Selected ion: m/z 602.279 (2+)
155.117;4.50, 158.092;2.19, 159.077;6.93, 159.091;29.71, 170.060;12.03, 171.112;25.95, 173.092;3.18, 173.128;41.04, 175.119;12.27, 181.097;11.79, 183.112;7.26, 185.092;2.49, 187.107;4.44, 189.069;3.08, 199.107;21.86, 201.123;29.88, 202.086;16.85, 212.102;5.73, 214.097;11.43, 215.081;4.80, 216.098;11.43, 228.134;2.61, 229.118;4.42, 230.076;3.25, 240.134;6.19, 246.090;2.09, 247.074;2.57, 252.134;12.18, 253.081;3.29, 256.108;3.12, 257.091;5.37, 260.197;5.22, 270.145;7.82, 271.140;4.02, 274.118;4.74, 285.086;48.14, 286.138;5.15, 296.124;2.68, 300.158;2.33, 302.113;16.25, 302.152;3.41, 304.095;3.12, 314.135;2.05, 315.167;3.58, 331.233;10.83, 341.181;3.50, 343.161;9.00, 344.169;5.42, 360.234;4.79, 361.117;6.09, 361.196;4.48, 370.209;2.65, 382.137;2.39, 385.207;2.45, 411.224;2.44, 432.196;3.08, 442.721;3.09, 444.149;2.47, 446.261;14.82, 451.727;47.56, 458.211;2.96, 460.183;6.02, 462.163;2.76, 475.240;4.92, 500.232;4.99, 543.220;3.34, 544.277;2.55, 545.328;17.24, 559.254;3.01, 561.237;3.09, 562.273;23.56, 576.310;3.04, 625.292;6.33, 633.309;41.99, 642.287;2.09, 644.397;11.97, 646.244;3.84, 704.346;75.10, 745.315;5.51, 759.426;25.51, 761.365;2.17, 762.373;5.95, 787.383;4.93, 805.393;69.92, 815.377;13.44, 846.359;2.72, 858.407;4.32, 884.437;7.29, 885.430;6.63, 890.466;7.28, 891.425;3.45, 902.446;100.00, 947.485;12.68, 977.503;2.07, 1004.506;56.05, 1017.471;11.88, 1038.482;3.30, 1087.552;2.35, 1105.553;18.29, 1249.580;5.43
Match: WDPTAASNWR - 99%
Cleavages seen: 9 of 9; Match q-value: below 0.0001; From protein: Carbamoyl phosphate synthase small chain (carA, Q5LTN6); Position in protein: 90-99; Organism: Ruegeria pomeroyi; Measured neutral mass: 1202.543 Da
Marked peaks: 158.09 -> y1-NH3; 159.08 -> internal AS; 159.09 -> W immonium; 171.11 -> internal PT-CO; 173.09 -> internal TA; 175.12 -> y1; 181.10 -> internal PT-H2O; 199.11 -> internal PT; 252.13 -> internal PTA-H2O; 270.15 -> internal PTA; 274.12 -> a2; 296.12 -> internal DPT-H2O; 302.11 -> b2; 314.14 -> internal DPT; 341.18 -> internal PTAA; 344.17 -> y2-NH3; 361.20 -> y2; 442.72 -> y8-H2O++; 451.73 -> y8++; 458.21 -> y3-NH3; 475.24 -> y3; 500.23 -> y9-H2O++; 562.27 -> y4; 633.31 -> y5; 642.29 -> b6; 704.35 -> y6; 787.38 -> y7-H2O; 805.39 -> y7; 884.44 -> y8-H2O; 902.45 -> y8; 1017.47 -> y9
Probably co-isolated: VTGGMDVVDAIK, 2+, precursor 602.82. Ions: 201.12 -> b2; 260.20 -> y2; 315.17 -> b4; 331.23 -> y3; 446.26 -> y4; 545.33 -> y5; 561.24 -> b6; 644.40 -> y6; 759.43 -> y7; 890.47 -> y8; 947.49 -> y9; 1004.51 -> y10; 1105.55 -> y11

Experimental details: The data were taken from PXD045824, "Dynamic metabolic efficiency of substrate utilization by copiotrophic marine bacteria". The study covers Alteromonas macleodii and Ruegeria pomeroyi DSS-3. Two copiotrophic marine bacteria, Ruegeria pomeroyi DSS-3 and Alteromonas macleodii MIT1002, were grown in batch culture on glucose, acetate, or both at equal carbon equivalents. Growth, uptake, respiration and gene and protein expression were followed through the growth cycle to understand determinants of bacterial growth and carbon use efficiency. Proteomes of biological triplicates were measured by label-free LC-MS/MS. The sample: strain: DSS-3; material: cells; medium: acetate. Proteins were subjected to digestion with trypsin. The data come from Orbitrap Fusion.